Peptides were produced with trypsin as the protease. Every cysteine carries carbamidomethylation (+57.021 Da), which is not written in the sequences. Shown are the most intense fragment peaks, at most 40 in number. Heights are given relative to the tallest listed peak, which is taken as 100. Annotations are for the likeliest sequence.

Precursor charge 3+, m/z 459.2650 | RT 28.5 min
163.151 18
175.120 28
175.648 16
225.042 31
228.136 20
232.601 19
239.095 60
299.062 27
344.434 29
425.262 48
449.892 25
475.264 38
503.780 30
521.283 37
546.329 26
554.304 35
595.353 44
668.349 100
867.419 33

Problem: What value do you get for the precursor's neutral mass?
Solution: First m/z − 1.00728, then × 3: 1374.773 Da.

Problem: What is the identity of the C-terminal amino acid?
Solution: Arginine (R).

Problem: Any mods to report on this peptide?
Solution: No, there is none to report.

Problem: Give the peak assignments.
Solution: 175.120: y1, 228.136: internal LN, 425.262: y3, 475.264: y8^2, 503.780: y9^2, 554.304: y4, 595.353: b6, 668.349: y5

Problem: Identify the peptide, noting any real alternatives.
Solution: KQIGPALNEHLR (prob. 0.99)